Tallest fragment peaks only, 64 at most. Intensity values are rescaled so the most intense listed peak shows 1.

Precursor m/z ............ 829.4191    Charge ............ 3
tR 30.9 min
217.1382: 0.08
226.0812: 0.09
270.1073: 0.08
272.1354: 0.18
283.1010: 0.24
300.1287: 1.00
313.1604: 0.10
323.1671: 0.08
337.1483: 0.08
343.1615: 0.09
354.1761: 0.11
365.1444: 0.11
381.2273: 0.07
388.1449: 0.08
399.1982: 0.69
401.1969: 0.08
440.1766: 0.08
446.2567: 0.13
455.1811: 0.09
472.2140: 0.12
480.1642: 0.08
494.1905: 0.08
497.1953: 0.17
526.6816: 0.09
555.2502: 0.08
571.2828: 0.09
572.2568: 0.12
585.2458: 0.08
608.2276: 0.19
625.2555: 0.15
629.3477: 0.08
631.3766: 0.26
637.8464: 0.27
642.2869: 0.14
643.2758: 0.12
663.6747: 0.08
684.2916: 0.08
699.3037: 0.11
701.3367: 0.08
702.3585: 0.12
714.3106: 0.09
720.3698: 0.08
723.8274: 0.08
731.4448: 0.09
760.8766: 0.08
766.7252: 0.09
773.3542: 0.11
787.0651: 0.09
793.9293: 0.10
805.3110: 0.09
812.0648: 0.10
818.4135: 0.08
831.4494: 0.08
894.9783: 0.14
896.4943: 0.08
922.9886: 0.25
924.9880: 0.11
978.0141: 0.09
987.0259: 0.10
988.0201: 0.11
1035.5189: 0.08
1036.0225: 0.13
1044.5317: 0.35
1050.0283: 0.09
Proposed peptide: GNQVDQGGGSNVVSGIGETVGKLGEK
Match confidence: highly likely, 90%
Alternative assignments: n/a
Elemental formula: C102H172N32O40; Precursor error: -2.2 ppm; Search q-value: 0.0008; Source protein: Seed biotin-containing protein SBP65 (LOC101504303, A0A1S2XET4); Species: Cicer arietinum; Observed mass: 2485.235 Da; Cleavage: one end was not made by the enzyme; Order not shown by the fragments: G1-Q3, G8-S10, N11-V13, S14-V20, G21-K22, L23-K26
Fragment assignments: a3 (272.14); b3-NH3 (283.10); b3 (300.13); int. QVD (343.16); b4 (399.20); y4 (446.26); b5-NH3 (497.20); b6-NH3 (625.26); y13-NH3++ (629.35); y6 (631.38); y13++ (637.85); b6 (642.29); b7 (699.30); y16++ (793.93); y20++ (922.99); y21-H2O++ (978.01); y21++ (987.03); y22-H2O++ (1035.52); y22-NH3++ (1036.02); y22++ (1044.53)

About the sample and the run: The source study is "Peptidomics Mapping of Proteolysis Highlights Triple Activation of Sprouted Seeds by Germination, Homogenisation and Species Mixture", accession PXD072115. The spectra were recorded on timsTOF Pro.